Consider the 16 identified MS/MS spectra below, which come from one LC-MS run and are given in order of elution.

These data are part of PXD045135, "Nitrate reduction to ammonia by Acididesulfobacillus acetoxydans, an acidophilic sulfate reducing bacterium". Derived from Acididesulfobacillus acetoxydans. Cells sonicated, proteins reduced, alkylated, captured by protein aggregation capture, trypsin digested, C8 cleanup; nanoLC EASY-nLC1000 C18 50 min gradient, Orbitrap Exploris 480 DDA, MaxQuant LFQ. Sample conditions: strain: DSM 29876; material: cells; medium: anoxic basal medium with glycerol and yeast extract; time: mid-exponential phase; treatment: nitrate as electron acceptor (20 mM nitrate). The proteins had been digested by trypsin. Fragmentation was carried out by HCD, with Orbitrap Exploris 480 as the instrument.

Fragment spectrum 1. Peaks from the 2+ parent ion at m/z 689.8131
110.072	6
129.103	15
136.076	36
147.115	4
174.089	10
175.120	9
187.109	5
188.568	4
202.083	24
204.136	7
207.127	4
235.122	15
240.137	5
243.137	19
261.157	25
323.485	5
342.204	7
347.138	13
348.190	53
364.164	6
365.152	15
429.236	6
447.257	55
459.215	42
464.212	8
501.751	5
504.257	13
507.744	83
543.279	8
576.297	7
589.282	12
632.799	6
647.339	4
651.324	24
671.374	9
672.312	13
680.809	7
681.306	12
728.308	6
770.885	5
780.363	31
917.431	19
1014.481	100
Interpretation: NSYPHEFSGGQR - almost certain, 99%
Precursor mass error: +4.0 ppm
Explained peaks:
1014.481  y9
507.744  y9^2
459.215  y8^2
136.076  imm(Y)
780.363  y7
202.083  b2
651.324  y6
917.431  y8
365.152  b3
235.122  int(PH)
347.138  b3-H2O
504.257  y5
681.306  p-NH3^2
589.282  y10^2
174.089  a2
175.120  y1
680.809  p-H2O^2
364.164  int(PHE)
110.072  imm(H)
728.308  b6
632.799  y11^2
207.127  int(PH-CO)

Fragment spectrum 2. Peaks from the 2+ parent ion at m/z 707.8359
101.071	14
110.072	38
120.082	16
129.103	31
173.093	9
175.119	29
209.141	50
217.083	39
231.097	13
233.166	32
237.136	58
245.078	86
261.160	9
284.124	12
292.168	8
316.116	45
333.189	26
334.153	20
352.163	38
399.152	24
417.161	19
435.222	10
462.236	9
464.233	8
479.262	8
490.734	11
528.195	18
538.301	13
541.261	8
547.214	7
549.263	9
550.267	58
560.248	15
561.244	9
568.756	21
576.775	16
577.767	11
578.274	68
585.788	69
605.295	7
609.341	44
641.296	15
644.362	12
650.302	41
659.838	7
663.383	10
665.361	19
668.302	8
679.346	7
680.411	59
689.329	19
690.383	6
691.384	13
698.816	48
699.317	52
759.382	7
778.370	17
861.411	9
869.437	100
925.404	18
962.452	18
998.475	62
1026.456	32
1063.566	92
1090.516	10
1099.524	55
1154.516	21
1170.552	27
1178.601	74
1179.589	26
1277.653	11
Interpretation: FLQTM[Oxidation]QTSETGR - almost certain, 99%
Precursor mass error: +1.0 ppm
Explained peaks:
699.317  p-NH3^2
650.302  y6
1026.456  y9
233.166  a2
175.119  y1
333.189  y3
568.756  y10-H2O^2
1154.516  y10
925.404  y8
962.452  y9-CH4SO
778.370  y7
120.082  imm(F)
101.071  imm(Q)
577.767  y10^2
1090.516  y10-CH4SO
462.236  y4
549.263  y5
261.160  b2
861.411  y8-CH4SO
Further peaks fit a co-eluting peptide: DEATEYKNMSAR/2 at m/z 707.82, with b2 245.078, b3 316.116, b4 417.161, y4 464.233, y5 578.274, y7 869.437, y8 998.475, y9 1099.524, y10 1170.552

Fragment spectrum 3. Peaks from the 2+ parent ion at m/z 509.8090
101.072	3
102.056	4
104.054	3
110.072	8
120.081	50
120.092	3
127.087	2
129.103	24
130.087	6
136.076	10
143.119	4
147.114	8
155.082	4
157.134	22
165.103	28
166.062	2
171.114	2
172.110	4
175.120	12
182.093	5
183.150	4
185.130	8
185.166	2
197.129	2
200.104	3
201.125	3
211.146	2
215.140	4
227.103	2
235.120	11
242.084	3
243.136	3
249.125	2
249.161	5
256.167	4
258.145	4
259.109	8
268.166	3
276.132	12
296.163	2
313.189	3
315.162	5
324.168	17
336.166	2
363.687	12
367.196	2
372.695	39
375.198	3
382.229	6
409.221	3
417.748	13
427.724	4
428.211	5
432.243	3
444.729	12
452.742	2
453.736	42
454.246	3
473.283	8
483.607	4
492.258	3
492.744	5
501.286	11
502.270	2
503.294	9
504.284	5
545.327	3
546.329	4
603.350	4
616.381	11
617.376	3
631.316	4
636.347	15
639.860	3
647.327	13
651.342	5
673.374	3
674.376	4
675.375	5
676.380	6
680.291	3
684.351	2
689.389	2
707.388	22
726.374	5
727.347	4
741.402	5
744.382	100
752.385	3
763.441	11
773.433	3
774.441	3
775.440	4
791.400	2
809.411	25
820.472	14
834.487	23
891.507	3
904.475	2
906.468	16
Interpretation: AIAFLKAER - almost certain, 99%
Precursor mass error: +6.2 ppm
Explained peaks:
120.081  imm(F)
834.487  y7
157.134  a2
417.748  y7^2
175.120  y1
616.381  y5
503.294  y4
185.130  b2
382.229  y6^2
256.167  b3
102.056  imm(E)
375.198  y3
Further peaks fit a co-eluting peptide: QAIAYALNR/2 at m/z 510.29, with b2 200.104, b3 313.189, y4 473.283, y5 636.347, y6 707.388, y7 820.472, y8 891.507

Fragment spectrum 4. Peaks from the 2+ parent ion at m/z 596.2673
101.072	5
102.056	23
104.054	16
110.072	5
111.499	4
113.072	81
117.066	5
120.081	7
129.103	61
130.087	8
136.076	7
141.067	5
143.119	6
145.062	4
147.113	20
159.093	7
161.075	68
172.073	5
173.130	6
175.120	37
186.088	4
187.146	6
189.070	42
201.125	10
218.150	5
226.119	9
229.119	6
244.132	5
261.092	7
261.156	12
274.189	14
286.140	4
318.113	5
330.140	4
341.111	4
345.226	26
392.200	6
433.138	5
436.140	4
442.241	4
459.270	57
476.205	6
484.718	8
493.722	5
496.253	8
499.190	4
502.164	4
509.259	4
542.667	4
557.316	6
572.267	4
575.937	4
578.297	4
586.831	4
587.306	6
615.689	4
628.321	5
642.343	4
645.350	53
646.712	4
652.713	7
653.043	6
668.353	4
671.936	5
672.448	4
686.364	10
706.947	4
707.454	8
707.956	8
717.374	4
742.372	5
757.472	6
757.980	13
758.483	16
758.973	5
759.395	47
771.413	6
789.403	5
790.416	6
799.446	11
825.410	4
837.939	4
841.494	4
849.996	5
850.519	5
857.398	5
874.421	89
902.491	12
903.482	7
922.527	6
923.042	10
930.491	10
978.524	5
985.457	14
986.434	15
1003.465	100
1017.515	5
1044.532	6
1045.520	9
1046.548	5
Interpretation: GMEDNWNAVR - almost certain, 99%
Precursor mass error: +5.2 ppm
Explained peaks:
1003.465  y8
874.421  y7
161.075  a2
459.270  y4
645.350  y5
759.395  y6
189.070  b2
175.120  y1
345.226  y3
102.056  imm(E)
104.054  imm(M)
986.434  y8-NH3
274.189  y2
985.457  y8-H2O
261.092  int(ME)
159.093  imm(W)
493.722  y8-NH3^2
742.372  y6-NH3
628.321  y5-NH3
857.398  y7-NH3
433.138  b4
318.113  b3
442.241  y4-NH3
186.088  int(NA)

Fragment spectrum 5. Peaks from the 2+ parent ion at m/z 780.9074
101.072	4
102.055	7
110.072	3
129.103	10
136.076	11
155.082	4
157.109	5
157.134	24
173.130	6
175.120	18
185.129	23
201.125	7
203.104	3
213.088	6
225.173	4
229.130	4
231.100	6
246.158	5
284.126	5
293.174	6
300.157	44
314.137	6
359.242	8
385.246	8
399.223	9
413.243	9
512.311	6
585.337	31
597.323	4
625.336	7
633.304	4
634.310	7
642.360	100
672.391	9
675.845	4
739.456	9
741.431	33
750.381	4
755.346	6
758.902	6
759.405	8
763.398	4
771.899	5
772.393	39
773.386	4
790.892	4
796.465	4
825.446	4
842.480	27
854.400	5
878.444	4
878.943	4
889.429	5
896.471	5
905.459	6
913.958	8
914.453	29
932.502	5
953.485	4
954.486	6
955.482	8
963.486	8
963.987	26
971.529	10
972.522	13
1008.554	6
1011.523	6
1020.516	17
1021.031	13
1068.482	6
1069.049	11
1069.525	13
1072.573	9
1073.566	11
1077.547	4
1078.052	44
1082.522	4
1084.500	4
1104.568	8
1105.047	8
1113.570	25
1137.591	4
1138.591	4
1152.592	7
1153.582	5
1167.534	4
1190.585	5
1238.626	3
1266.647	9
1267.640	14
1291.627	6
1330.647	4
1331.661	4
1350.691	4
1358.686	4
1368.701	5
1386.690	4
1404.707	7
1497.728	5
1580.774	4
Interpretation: RITAVMPYYGYAR - highly likely, 90%
Precursor mass error: +5.4 ppm
Explained peaks:
772.393  p-NH3^2
175.120  y1
136.076  imm(Y)
672.391  b6
1404.707  y12
1152.592  b10
1291.627  y11
1368.701  b12-H2O
889.429  y7
771.899  p-H2O^2
157.109  y1-H2O
246.158  y2
932.502  b8
1190.585  y10
1386.690  b12
1077.547  b9-H2O
229.130  y2-NH3
Further peaks fit a co-eluting peptide: IADLVARGPDEETETVGPEIAR/3 at m/z 780.07, with b2 185.129, b3 300.157, y3 359.242, b4 413.243, b5 512.311, y5 585.337, y6 642.360, b7 739.456, y7 741.431, y8 842.480, y9 971.529, b10 1008.554, y10 1072.573, b11 1137.591, b12 1266.647

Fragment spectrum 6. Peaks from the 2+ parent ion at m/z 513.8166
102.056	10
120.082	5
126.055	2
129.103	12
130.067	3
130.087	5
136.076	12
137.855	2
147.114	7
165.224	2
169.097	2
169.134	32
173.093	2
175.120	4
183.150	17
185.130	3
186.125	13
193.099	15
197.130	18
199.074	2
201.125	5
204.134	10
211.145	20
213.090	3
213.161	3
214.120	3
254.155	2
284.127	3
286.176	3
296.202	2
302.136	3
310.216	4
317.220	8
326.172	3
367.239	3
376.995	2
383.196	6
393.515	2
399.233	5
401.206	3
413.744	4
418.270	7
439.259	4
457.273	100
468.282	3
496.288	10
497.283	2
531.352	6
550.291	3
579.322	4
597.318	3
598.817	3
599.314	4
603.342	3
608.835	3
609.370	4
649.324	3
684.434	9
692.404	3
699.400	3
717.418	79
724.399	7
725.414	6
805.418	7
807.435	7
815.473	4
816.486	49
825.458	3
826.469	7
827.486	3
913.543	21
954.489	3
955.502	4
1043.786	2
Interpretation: LPVGELTLGK - almost certain, 99%
Precursor mass error: +6.4 ppm
Explained peaks:
457.273  y9^2
717.418  y7
816.486  y8
169.134  int(PV-CO)
913.543  y9
211.145  b2
197.130  int(PV)
183.150  a2
186.125  y2-H2O
129.103  y1-H2O
204.134  y2
102.056  imm(E)
317.220  y3
147.114  y1
418.270  y4
383.196  int(PVGE)
531.352  y5
130.087  y1-NH3
310.216  b3
609.370  b6
401.206  int(GELT)
699.400  y7-H2O
692.404  b7-H2O
367.239  b4

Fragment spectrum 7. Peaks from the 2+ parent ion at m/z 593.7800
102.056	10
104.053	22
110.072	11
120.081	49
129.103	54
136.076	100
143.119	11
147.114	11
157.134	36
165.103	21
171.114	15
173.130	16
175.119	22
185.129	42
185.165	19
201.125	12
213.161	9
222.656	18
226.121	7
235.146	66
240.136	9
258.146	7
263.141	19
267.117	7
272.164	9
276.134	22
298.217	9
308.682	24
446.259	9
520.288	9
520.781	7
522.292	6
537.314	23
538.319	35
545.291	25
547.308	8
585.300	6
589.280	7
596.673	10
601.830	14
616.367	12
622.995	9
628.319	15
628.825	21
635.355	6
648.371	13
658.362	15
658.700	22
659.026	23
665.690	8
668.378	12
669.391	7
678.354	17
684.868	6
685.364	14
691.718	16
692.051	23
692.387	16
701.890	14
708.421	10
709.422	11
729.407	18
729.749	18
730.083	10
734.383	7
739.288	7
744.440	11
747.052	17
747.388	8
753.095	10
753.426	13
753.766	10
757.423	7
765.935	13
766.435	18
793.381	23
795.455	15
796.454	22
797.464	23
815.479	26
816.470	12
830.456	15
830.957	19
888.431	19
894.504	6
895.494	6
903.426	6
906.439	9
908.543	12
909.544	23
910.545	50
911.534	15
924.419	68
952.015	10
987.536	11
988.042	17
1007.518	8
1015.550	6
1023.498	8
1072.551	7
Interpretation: YVMDMTGLEK - almost certain, 99%
Precursor mass error: +3.8 ppm
Explained peaks:
136.076  imm(Y)
924.419  y8
235.146  a2
129.103  y1-H2O
793.381  y7
104.053  imm(M)
263.141  b2
678.354  y6
147.114  y1
102.056  imm(E)
446.259  y4
272.164  int(TGL)
547.308  y5
1023.498  y9
258.146  y2-H2O

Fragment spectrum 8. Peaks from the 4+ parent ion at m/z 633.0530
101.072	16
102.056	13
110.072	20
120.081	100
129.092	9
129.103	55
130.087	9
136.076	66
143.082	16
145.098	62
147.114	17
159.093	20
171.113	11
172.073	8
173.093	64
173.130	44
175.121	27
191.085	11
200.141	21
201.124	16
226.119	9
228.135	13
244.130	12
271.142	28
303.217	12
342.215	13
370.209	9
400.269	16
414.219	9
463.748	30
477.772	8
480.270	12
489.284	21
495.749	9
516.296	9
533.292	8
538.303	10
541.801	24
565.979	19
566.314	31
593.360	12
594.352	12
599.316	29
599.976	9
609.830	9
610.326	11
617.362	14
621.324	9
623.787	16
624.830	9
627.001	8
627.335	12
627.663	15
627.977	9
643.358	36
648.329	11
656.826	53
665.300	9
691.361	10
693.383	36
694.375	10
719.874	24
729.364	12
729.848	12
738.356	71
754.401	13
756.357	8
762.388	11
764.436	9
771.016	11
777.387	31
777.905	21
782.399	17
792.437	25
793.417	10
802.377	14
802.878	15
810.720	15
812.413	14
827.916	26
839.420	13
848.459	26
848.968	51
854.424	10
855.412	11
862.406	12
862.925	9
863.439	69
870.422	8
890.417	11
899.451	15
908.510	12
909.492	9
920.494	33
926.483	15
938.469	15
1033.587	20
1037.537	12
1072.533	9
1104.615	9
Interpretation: VGNVFSSDTFYDDGASLHQWRK - almost certain, 99%
Precursor mass error: +4.3 ppm
Explained peaks:
120.081  imm(F)
738.356  y12^2
136.076  imm(Y)
129.103  a2
656.826  y11^2
599.316  y10^2
271.142  b3
541.801  y9^2
489.284  y3
110.072  imm(H)
159.093  imm(W)
147.114  y1
101.072  imm(Q)
802.878  y13-H2O^2
810.720  y21^3
617.362  y4
342.215  a4
754.401  y5
729.364  y12-H2O^2
303.217  y2
862.406  y14^2
729.848  y12-NH3^2
370.209  b4
130.087  y1-NH3
477.772  y7^2
533.292  y9-NH3^2

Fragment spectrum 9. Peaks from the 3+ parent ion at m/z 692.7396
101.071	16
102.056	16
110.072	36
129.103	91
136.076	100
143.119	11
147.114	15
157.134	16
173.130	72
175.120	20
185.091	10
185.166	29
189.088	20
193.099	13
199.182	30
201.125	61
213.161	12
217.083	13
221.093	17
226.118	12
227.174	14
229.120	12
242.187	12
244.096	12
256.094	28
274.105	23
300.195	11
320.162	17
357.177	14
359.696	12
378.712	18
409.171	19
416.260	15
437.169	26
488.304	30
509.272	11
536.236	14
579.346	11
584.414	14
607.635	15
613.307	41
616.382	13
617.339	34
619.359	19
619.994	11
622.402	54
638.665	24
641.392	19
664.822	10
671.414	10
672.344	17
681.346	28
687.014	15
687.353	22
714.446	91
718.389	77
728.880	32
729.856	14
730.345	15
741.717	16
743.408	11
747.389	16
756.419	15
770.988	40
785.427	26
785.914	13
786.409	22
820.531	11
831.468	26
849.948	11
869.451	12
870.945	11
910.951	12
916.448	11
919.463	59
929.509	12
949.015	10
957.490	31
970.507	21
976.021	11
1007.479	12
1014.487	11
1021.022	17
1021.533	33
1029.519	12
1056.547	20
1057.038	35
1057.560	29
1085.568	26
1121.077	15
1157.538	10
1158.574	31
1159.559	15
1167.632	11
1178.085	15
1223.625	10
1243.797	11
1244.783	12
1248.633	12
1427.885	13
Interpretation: DTGYVLPSPALLHQPIKVK - highly likely, 90%
Precursor mass error: +9.2 ppm
Explained peaks:
136.076  imm(Y)
129.103  y1-H2O
714.446  y13^2
622.402  y11^2
770.988  y14^2
110.072  imm(H)
256.094  b3-H2O
437.169  b4
274.105  b3
189.088  a2
320.162  int(GYV)
101.071  imm(Q)
147.114  y1
584.414  y5
536.236  b5
217.083  b2
1427.885  y13
1243.797  y11
Further peaks fit a co-eluting peptide: KLPQEFIDNYLTEGGARK/3 at m/z 693.71, with b2 242.187, y6 617.339, y7 718.389, y8 831.468, b9 1085.568, b10 1248.633

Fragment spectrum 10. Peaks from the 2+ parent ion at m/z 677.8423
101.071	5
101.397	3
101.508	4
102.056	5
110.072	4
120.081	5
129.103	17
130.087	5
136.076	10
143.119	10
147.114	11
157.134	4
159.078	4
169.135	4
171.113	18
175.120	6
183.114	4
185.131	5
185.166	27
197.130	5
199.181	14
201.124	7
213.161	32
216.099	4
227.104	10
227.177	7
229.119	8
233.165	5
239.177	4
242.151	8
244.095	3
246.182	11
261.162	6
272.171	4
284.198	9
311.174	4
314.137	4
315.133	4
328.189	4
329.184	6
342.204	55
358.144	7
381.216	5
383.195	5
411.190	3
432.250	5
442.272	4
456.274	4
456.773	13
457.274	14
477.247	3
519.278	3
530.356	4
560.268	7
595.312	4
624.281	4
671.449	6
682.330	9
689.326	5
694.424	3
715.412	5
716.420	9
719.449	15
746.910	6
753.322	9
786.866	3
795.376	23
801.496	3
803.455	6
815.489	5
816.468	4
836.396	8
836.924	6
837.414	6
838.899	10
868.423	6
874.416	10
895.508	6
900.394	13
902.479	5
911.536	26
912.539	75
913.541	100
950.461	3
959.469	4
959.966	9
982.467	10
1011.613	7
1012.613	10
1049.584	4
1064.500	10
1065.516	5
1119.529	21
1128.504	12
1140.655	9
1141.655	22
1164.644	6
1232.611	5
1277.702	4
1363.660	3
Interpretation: ILDLFEM[Oxidation]SAGSR - highly likely, 90%
Precursor mass error: +7.5 ppm
Explained peaks:
342.204  b3
199.181  a2
900.394  y8
1128.504  y10
1064.500  y10-CH4SO
753.322  y7
836.396  y8-CH4SO
227.177  b2
175.120  y1
120.081  imm(F)
102.056  imm(E)
689.326  y7-CH4SO
624.281  y6
477.247  y5
Further peaks fit a co-eluting peptide: IGLASPEMIHNWSYGEVK/3 at m/z 677.68, with y1 147.114, b2 171.113, y2 246.182, b3 284.198, y4 432.250, y5 595.312, y7 868.423, y8 982.467, y9 1119.529, y10 1232.611, y11 1363.660

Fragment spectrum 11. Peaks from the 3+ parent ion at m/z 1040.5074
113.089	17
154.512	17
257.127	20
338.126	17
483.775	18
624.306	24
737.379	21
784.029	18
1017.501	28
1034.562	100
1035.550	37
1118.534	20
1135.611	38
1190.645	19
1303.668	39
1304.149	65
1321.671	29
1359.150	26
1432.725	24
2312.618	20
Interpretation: AGQEQGWEISRADGLAEGETPVTLYQEGK - highly likely, 90%
Precursor mass error: +5.1 ppm
Explained peaks:
1034.562  y9
1303.668  y12-H2O
1135.611  y10
1321.671  y12
1359.150  y25-NH3^2
1432.725  y13-H2O
624.306  y5
737.379  y6
257.127  b3

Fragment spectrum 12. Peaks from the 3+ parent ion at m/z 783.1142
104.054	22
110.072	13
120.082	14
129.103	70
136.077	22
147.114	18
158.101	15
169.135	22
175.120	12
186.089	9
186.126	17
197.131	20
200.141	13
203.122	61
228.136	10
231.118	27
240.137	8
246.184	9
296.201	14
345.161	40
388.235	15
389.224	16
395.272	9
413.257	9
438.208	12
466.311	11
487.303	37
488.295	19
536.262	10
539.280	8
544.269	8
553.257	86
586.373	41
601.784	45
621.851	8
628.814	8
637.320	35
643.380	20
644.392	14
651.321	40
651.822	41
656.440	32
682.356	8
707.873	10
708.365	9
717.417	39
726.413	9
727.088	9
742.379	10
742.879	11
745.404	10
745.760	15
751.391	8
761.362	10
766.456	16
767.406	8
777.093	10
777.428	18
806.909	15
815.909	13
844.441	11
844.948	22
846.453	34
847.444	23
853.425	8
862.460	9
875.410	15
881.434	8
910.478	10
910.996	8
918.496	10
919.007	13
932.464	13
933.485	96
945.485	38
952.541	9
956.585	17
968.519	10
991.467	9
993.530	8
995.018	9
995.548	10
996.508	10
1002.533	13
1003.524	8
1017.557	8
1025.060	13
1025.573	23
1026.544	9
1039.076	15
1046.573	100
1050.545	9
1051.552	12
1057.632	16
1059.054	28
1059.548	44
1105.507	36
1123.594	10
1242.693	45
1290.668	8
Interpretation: IGKNVLEEMYLTGKDPSLIVK - highly likely, 90%
Precursor mass error: +14.4 ppm
Explained peaks:
129.103  y1-H2O
637.320  b11-NH3^2
846.453  b15^2
656.440  y6
136.077  imm(Y)
104.054  imm(M)
147.114  y1
777.428  p-NH3^3
956.585  y9
1057.632  y10
1025.060  y18^2
1051.552  b19^2
918.496  y16^2
996.508  b9-H2O
777.093  p-H2O^3
995.018  b18^2
413.257  b4
246.184  y2
1290.668  b11
Further peaks fit a co-eluting peptide: MVNIAMHGHNPVLSEMVVAAAR/3 at m/z 783.07, with y1 175.120, b2 231.118, b3 345.161, y4 388.235, y5 487.303, y6 586.373, y7 717.417, y9 933.485, b9 991.467, y10 1046.573, b10 1105.507, y12 1242.693

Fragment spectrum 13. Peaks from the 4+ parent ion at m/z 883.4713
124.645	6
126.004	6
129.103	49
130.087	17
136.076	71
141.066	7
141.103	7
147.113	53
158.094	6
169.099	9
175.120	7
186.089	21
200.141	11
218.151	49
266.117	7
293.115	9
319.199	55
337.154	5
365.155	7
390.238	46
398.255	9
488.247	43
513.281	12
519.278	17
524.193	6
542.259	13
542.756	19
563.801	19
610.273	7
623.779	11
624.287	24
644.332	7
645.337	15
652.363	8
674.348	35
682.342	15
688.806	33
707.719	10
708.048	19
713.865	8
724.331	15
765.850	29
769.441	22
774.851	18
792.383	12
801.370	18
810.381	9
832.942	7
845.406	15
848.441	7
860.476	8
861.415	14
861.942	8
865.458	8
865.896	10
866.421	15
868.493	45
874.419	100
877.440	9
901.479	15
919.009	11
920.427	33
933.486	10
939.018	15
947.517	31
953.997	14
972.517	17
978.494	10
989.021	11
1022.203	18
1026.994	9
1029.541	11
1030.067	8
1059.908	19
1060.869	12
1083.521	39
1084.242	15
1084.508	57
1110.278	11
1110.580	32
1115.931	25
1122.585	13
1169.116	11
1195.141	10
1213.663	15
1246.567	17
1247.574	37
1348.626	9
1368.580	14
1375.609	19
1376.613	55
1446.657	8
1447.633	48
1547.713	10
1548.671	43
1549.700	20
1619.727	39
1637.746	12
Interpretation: ANPALLDRVM[Oxidation]VDYYGTPTPVKQLANLSVPESR - highly likely, 90%
Precursor mass error: +9.1 ppm
Explained peaks:
136.076  imm(Y)
868.493  y16^2
488.247  y4
674.348  y6
1110.580  y20^2
947.517  y18^2
1115.931  y30^3
769.441  y14^2
186.089  b2
1059.908  y28^3
1022.203  y27^3
972.517  y9
939.018  y18-NH3^2
901.479  y8
1213.663  y11
919.009  y17^2
175.120  y1
266.117  b3-NH3
158.094  a2
337.154  b4-NH3
Further peaks fit a co-eluting peptide: GAIRDMFEYYEATAK/2 at m/z 882.92, with y1 147.113, y2 218.151, y3 319.199, y4 390.238, b4 398.255, b5 513.281, y5 519.278, y6 682.342, y7 845.406, b10 1246.567, b11 1375.609

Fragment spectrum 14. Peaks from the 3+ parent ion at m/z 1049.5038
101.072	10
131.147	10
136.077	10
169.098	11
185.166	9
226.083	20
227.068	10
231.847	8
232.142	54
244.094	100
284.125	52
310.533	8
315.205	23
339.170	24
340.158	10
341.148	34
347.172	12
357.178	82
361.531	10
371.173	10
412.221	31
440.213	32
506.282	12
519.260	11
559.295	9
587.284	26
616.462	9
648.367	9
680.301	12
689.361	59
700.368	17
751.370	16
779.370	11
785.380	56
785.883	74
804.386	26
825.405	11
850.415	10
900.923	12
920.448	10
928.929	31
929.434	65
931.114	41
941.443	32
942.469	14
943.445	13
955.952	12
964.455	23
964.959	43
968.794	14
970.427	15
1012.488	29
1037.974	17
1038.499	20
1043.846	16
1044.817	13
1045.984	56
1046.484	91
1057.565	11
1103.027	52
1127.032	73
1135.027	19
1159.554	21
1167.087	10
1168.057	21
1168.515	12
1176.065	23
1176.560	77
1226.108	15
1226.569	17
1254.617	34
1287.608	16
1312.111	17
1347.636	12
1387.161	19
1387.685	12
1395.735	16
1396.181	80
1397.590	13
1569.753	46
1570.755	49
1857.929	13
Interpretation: QDLPADGVFIYAGTEPNAQFAHDGLTADGR - almost certain, 99%
Precursor mass error: +4.9 ppm
Explained peaks:
244.094  b2
1046.484  y20^2 M+1
357.178  b3
785.883  y15^2 M+1
929.434  y18^2 M+1
689.361  y7
1045.984  y20^2
785.380  y15^2
232.142  y2
284.125  int(PAD)
1570.755  y15 M+1
1569.753  y15
964.959  y19^2 M+1
341.148  int(EPN)
440.213  int(PADGV)
941.443  y9
928.929  y18^2
1012.488  y10
587.284  int(PADGVF)
804.386  y8
339.170  b3-H2O
1176.065  y22^2
964.455  y19^2
1159.554  y11
226.083  b2-H2O
1387.161  y27-NH3^2
1287.608  y12
1043.846  p-NH3^3
943.445  b9
955.952  y19-NH3^2
347.172  y3
680.301  b7-NH3
779.370  b8-NH3
519.260  y5
136.077  imm(Y)
101.072  a1
227.068  b2-NH3
340.158  b3-NH3

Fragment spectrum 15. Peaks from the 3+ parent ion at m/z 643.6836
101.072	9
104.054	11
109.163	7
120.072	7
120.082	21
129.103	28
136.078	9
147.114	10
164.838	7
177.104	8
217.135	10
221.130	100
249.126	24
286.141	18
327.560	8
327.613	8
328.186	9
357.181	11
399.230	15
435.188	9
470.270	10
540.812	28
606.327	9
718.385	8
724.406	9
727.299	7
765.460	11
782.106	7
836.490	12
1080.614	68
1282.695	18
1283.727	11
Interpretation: TFADVIAMPFAYIVDKK - almost certain, 99%
Precursor mass error: +8.9 ppm
Explained peaks:
221.130  a2
1080.614  y9
540.812  y9^2
129.103  y1-H2O
249.126  b2
120.082  imm(F)
1282.695  y11
286.141  int(ADV)
399.230  int(ADVI)
836.490  y7
104.054  imm(M)
765.460  y6
147.114  y1
606.327  y10^2
435.188  b4
136.078  imm(Y)
718.385  b7

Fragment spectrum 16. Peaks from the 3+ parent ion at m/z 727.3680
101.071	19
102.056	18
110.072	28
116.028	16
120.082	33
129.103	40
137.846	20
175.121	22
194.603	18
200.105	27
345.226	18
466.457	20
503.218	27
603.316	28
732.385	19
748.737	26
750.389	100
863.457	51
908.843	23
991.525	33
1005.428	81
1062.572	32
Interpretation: EARAEGFEDIAQLFEEVAR - highly likely, 90%
Precursor mass error: +12.7 ppm
Explained peaks:
750.389  y6
1005.428  b9
863.457  y7
991.525  y8
120.082  imm(F)
1062.572  y9
603.316  y5
200.105  int(AQ)
503.218  b9^2
175.121  y1
101.071  imm(Q)
102.056  a1
345.226  y3